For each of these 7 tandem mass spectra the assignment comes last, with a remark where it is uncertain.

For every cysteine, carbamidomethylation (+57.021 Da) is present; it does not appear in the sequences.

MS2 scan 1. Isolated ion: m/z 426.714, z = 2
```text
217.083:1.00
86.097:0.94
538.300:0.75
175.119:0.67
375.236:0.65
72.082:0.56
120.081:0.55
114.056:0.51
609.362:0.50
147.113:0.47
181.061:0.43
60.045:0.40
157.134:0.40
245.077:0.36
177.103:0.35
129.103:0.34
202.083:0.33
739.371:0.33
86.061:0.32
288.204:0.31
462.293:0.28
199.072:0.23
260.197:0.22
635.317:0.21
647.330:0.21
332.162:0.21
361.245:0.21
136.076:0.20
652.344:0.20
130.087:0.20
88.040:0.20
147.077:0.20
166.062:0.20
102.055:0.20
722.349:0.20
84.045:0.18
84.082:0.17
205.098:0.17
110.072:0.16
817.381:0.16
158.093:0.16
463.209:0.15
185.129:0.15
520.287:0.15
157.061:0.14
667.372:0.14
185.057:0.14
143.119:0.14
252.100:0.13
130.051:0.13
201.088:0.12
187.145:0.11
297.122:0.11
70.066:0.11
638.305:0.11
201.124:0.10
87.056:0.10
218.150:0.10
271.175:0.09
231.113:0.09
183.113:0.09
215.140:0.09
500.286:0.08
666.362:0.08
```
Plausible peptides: {"[+42.0106]-ASYSNLR": "30%"}
Ions assigned: 175.119 [y1]; 288.204 [y2]; 652.344 [y5]; 739.371 [y6]; 114.056 [b1]; 201.088 [b2]; 158.093 [y1-17]; 271.175 [y2-17]; 635.317 [y5-17]; 722.349 [y6-17]; 86.061 [a1]; 60.045 [Imm-S]; 86.097 [Imm-L/I]; 87.056 [Imm-N]; 136.076 [Imm-Y]

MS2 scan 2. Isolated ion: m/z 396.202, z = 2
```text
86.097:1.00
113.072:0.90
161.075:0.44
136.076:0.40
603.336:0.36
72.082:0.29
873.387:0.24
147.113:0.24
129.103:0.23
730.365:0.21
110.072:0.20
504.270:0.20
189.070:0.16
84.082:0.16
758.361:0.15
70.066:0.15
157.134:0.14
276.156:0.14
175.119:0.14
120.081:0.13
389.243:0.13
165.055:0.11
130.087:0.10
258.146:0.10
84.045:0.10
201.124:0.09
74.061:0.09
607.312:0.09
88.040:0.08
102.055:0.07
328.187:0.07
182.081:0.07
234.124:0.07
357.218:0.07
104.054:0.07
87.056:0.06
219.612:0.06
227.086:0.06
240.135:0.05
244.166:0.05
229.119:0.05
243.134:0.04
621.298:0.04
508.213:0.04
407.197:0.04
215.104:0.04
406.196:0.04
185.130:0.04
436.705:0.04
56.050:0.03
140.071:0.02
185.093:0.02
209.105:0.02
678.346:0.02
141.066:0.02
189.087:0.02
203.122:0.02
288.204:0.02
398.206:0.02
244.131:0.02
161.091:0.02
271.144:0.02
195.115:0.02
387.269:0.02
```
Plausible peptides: {"GMVDLEK": "90%"}
Ions assigned: 147.113 [y1]; 276.156 [y2]; 389.243 [y3]; 504.270 [y4]; 603.336 [y5]; 189.070 [b2]; 129.103 [y1-18]; 130.087 [y1-17]; 258.146 [y2-18]; 161.075 [a2]; 328.187 [VDL internal]; 72.082 [Imm-V]; 84.045 [Imm-E-18]; 84.082 [Imm-K-17]; 86.097 [Imm-L/I]; 88.040 [Imm-D]; 102.055 [Imm-E]; 104.054 [Imm-M]

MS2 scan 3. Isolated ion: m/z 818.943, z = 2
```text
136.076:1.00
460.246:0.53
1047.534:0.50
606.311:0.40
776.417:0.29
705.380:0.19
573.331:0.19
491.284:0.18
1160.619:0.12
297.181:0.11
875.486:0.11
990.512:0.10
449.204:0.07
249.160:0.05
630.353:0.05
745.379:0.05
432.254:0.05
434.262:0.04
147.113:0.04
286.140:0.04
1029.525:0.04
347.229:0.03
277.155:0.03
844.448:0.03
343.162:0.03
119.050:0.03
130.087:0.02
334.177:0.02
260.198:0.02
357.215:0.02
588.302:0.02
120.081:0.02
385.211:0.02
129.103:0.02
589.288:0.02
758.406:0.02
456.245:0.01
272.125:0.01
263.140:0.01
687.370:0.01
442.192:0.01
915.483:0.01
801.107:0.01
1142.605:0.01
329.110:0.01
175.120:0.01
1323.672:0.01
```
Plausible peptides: no peptide assigned

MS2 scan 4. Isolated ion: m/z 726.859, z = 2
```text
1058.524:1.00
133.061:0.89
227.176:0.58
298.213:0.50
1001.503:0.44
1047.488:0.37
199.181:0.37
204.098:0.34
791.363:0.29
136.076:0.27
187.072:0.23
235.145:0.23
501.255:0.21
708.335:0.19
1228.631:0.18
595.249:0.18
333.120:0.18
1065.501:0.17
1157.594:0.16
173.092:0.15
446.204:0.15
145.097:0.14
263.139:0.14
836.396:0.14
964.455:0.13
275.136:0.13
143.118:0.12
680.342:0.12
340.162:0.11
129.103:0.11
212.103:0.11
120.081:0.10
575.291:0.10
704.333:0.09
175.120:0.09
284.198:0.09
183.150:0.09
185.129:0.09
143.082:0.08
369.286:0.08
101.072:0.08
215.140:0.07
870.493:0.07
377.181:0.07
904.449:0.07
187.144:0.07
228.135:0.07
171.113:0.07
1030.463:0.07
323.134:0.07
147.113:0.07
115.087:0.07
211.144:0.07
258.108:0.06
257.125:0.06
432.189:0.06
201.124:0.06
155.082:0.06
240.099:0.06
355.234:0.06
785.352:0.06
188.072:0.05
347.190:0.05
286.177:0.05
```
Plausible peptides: not identified

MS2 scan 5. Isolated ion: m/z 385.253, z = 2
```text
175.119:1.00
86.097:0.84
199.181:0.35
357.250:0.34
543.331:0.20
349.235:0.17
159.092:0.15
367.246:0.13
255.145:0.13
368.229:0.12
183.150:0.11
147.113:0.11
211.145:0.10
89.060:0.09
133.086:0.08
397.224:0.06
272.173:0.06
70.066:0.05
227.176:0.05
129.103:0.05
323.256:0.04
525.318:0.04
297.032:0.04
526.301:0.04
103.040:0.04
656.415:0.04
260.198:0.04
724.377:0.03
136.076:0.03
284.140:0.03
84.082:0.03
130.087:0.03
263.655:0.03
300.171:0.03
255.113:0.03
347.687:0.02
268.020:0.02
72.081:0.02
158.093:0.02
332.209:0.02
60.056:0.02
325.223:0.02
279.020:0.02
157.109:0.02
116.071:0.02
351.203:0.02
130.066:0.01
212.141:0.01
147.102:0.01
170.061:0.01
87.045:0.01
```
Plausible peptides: none found

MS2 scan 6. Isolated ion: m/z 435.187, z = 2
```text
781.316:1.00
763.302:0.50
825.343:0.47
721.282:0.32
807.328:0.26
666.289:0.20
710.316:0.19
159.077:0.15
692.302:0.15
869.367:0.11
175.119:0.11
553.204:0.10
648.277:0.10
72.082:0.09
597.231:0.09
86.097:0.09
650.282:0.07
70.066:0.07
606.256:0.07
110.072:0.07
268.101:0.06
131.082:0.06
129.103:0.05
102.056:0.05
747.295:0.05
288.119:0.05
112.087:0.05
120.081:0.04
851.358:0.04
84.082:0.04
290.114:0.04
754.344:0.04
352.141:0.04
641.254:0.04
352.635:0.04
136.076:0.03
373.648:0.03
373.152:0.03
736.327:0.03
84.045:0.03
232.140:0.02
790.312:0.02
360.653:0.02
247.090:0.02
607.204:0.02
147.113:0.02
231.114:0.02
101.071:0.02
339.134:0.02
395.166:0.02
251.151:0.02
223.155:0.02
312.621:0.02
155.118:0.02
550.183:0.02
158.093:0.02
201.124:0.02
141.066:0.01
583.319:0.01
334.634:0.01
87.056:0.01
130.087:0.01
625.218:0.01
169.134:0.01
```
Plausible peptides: unknown

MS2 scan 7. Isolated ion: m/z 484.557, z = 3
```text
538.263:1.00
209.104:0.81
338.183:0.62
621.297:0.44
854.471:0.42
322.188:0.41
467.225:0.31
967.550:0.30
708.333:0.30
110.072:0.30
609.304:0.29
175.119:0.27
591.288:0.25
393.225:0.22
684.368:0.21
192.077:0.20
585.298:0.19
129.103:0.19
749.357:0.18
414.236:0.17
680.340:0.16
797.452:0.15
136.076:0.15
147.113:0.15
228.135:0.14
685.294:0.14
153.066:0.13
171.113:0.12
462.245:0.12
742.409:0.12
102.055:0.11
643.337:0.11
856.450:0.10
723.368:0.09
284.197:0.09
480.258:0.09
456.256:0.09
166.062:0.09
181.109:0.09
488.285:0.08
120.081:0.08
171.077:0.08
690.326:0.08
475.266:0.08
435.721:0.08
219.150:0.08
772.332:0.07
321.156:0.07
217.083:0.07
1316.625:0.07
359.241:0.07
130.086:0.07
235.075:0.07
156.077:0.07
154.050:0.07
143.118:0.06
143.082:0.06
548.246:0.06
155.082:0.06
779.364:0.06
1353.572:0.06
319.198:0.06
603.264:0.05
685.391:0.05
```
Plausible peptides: not identified

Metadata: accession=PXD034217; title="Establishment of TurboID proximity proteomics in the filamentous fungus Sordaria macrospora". Organism(s): Sordaria macrospora. For digestion, trypsin was used. Acquired on Q Exactive HF. Fragment m/z values are singly charged equivalents where a charge could be assigned, and as recorded otherwise.